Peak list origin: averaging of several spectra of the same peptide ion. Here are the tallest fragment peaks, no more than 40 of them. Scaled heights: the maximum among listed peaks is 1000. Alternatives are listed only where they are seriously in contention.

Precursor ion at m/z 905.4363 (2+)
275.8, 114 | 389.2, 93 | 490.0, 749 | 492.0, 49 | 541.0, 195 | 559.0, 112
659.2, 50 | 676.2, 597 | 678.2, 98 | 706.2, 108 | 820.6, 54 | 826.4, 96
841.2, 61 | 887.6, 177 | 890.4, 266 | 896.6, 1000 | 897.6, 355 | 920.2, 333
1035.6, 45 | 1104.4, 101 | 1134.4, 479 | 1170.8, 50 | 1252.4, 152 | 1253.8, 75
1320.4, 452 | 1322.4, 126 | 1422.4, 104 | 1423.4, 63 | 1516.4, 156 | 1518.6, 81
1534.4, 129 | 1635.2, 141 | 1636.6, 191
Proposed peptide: (ac)-SDQSVFDVDVWTLTR
Confidence: 99%
Modified residues: acetylation on the N-terminus
Chemical formula: C80H120N20O28
Monoisotopic mass: 1808.8581 Da
Order not shown by the fragments: D2-V5, D7-V8, D9-V10, T14-R15
Fragment ions:
y2 275.8
y3 389.2
y4 490.0
b5-H2O 541.0
b5 559.0
y5-NH3 659.2
y5 676.2
a6 678.2
b6 706.2
y14++ 841.2
y7 890.4
precursor-H2O++ 896.6
b8 920.2
y9 1104.4
b10 1134.4
b11 1320.4
b13-H2O 1516.4
b13 1534.4

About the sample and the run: organism=Danio rerio. Fragment ions were generated by CID. Fragments were measured at unit resolution, so match them within 0.5 m/z.